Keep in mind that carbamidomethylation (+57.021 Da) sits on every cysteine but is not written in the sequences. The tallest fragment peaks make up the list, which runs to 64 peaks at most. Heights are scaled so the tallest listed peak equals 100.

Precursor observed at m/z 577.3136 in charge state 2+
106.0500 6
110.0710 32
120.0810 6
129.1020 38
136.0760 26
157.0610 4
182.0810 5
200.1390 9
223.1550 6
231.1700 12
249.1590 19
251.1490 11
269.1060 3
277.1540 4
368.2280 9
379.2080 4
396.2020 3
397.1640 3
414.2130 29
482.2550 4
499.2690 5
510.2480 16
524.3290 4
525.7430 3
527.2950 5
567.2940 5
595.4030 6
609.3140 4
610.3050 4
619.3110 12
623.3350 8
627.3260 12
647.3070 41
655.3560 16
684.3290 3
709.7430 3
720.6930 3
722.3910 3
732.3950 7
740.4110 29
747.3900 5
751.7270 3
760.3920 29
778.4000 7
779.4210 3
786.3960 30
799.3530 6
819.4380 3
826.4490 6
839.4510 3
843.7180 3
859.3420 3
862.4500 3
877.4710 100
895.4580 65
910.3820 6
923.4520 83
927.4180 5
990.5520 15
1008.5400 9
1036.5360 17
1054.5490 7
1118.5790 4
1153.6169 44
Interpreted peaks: 231.1700: y2; 368.2280: y3; 499.2690: y4; 627.3260: y5; 740.4110: y6; 877.4710: y7; 990.5520: y8; 277.1540: b2; 414.2130: b3; 527.2950: b4; 655.3560: b5; 786.3960: b6; 923.4520: b7; 1036.5360: b8; 610.3050: y5-NH3; 396.2020: b3-H2O; 249.1590: a2; 895.4580: a7; 1008.5400: a8; 1153.6169: prec; 223.1550: int LH-CO; 251.1490: int LH; 269.1060: int MH; 379.2080: int HIQ; 397.1640: int QMH; 510.2480: int HIQM; 110.0710: imm H; 136.0760: imm Y
Top candidate: YLHIQMHLV (0.99)
PTMs: none
Error: +1.1 ppm
Matched intensity: 69%
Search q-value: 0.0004
Measured neutral mass: 1152.613 Da
Residues whose order the peaks leave open: none

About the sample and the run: Sample preparation did not include digestion with a protease. Spectrometer: Orbitrap Fusion Lumos.